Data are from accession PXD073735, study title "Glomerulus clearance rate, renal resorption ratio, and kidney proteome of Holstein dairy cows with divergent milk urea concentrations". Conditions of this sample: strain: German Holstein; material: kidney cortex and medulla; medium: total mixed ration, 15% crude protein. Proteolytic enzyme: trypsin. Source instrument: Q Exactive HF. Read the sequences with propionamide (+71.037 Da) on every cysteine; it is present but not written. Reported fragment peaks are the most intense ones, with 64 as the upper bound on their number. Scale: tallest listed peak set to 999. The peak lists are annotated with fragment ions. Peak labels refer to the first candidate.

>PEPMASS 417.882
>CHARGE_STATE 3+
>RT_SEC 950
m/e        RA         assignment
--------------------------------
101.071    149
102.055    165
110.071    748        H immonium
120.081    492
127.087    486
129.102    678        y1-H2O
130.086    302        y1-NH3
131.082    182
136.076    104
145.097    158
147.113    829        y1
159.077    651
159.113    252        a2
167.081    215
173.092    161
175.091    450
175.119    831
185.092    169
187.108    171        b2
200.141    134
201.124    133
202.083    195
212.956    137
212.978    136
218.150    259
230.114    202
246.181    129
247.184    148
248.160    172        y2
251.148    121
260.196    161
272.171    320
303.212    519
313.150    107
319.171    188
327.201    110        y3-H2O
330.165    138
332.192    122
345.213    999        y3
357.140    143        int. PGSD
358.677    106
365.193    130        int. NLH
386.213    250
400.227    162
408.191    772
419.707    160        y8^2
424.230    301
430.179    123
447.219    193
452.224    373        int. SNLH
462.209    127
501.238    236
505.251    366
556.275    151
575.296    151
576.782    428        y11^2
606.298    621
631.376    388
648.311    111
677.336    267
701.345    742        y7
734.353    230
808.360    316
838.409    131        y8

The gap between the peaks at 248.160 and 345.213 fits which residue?
A gap of 97.053 fits proline (P), residue mass 97.053.

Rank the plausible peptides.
{"VSNLHPGSDPTK": "near certain"}